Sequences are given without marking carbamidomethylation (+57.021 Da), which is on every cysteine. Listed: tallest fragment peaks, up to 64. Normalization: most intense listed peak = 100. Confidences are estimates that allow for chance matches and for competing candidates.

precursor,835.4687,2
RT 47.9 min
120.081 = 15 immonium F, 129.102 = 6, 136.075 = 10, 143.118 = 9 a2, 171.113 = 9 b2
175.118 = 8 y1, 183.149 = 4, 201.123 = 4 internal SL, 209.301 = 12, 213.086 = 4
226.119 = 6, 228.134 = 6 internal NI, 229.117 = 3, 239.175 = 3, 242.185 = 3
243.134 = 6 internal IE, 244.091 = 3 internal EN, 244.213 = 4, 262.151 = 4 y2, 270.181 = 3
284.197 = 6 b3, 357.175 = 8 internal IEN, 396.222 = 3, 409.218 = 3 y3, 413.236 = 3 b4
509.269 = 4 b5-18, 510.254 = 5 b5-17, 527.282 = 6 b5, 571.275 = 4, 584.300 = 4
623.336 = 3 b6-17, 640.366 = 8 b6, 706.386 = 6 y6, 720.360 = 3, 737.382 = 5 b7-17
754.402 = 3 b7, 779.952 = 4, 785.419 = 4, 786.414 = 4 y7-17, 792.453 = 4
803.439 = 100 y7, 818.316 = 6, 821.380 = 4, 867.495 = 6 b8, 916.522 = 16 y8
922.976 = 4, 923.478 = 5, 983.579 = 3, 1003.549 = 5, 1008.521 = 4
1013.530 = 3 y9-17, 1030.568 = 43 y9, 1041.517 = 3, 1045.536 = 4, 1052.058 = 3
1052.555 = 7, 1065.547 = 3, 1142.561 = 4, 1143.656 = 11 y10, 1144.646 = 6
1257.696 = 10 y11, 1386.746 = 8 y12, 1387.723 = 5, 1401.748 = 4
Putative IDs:
1. AVIENINLPPSLFSR, secure, 99%
PTMs: none
Elemental formula: C76H124N20O22
Monoisotopic mass: 1668.9199 Da
Precursor mass error: +1.8 ppm
Bonds covered: 11 of 14
From protein: DNA helicase (TGGT1_219700, S7V296)
Measured neutral mass: 1668.923 Da

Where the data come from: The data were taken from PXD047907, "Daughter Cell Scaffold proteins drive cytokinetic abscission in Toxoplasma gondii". The sample material stems from Toxoplasma gondii GT1. Sample conditions: material: tachyzoites. Proteins were digested with trypsin. The mass spectrometer was Q Exactive.